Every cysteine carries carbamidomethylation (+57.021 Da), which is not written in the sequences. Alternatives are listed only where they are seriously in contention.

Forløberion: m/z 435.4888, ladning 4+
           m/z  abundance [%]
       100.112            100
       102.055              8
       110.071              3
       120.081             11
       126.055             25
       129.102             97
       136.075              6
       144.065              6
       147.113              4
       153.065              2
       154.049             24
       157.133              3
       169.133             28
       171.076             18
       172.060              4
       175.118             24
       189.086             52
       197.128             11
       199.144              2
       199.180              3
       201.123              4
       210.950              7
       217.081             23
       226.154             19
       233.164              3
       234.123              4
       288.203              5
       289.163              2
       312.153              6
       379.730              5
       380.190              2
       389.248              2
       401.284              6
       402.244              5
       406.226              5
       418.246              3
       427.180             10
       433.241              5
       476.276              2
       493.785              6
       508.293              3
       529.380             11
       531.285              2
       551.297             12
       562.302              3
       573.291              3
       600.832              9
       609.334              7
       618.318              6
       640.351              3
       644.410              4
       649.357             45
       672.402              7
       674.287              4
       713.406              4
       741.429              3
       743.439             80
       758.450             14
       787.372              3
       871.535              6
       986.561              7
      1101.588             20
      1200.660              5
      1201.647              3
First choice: SEPKPVDDINDKIIR 99%
Modifications: none | Precursor error: -0.0 ppm | Cleavages seen: 13 of 14 | Protein: Fibrous sheath-interacting protein 2 (FSIP2, Q5CZC0) | Location: 1251-1265 | Neutral mass: 1737.926 Da
Fragment annotation: 189.086 [a2+]; 649.357 [y11++]; 175.118 [y1+]; 217.081 [b2+]; 1101.588 [y9+]; 758.450 [y6+]; 551.297 [y9++]; 529.380 [y4+]; 427.180 [int(PVDD)]; 600.832 [y10++]; 102.055 [E immonium]; 986.561 [y8+]; 493.785 [y8++]; 871.535 [y7+]; 312.153 [int(PVD)]; 401.284 [y3+]; 1200.660 [y10+]; 288.203 [y2+]; 433.241 [y11+++]; 379.730 [y6++]; 644.410 [y5+]; 713.406 [y12++]; 741.429 [y6-NH3+]; 640.351 [y11-H2O++]; 508.293 [y13+++]

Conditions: The sample is from Homo sapiens. The sample: material: ejaculated spermatozoa. Enzymatic digestion was performed using trypsin. Fragmentation by HCD.